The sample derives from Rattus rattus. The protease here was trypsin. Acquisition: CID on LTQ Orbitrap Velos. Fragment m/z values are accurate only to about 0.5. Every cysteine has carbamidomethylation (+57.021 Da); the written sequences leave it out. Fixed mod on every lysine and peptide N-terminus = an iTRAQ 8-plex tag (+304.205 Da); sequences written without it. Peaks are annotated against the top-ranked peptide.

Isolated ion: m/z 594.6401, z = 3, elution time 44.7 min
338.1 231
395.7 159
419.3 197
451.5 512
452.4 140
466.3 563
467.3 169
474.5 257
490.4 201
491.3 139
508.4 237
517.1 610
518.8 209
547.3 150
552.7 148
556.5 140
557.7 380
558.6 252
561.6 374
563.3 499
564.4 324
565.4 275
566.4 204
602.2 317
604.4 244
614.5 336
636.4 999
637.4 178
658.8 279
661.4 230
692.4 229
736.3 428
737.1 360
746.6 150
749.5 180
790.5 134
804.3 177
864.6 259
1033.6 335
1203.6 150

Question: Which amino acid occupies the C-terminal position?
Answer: Arginine, symbol R.

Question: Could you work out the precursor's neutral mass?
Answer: In daltons, 1780.898, from (m/z − 1.00728) × 3.

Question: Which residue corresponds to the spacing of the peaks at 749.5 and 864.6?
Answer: The spacing comes out at 115.1. That corresponds to aspartate (D), residue mass 115.0.

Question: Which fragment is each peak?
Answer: 636.4 y5, 517.1 b7²⁺, 466.3 y3, 561.6 y9²⁺, 1033.6 b7, 602.2 b9²⁺, 658.8 b10²⁺, 864.6 y7, 508.4 b7-H2O²⁺, 338.1 y2, 661.4 b4, 490.4 b2, 419.3 b1, 749.5 y6, 637.4 y5 iso1, 804.3 b12²⁺, 467.3 y3 iso1, 395.7 b5²⁺, 1203.6 b9, 547.3 b3, 790.5 b5

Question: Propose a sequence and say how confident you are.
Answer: NAGNEQDLGIQYR
Match probability: 0.99

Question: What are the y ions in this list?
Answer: y2, y3, y5, y6, y7 and y9.

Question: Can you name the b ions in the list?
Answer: b1, b2, b3, b4, b5, b7, b9, b10 and b12.

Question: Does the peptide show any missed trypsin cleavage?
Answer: Zero missed sites.

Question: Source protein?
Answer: Catenin alpha-1 (Ctnna1, Q5U302, Rattus norvegicus), residues 180 to 192.